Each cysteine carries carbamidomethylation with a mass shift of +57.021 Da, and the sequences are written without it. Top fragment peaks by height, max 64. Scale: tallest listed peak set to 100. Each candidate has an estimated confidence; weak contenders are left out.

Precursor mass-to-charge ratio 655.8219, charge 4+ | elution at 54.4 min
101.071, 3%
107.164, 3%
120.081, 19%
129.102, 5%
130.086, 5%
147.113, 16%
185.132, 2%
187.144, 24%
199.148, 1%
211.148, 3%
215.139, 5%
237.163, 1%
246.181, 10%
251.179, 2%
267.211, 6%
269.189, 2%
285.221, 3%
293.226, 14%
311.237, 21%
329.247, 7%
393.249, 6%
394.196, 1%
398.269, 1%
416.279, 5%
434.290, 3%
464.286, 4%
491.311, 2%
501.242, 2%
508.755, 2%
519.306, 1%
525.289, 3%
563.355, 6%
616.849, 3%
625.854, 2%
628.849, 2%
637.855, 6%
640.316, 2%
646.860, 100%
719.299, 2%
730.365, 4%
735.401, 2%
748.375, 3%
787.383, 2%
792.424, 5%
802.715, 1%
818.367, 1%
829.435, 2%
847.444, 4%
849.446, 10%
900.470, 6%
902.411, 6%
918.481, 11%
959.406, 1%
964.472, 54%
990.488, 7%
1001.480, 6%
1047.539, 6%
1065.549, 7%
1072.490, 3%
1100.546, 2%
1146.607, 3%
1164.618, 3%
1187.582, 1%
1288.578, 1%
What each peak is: y4 at 525.289, y5 +N(+0.98) at 640.316, y6 +F at 787.383, y6^2+ at 394.196, y7 +D at 902.411, y8 +V at 1001.480, y8^2+ at 501.242, y9 +V at 1100.546, y10 +S at 1187.582, y20^3+ at 802.715, b2 +TI at 215.139, a2 at 187.144, imm(Q) at 101.071, imm(F) at 120.081
Peptide call: TILDDLRTDDQFSVVDFN(+0.98)HNVR
Conf.: 85%
Modified residues: deamidation on N18
Chemical formula: C113H174N32O40
Explained intensity: 17%
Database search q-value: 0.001
Observed mass: 2619.258 Da
Order taken from the database: T1-I2, L3-F12, H19-R22

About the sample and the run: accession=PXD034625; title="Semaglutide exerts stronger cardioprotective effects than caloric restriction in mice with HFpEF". Sample origin: Mus musculus. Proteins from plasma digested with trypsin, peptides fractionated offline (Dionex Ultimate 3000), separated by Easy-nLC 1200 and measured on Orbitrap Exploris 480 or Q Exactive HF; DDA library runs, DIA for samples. Sample conditions: material: blood plasma. The proteins were cleaved with trypsin. Tandem mass spectra were obtained by HCD.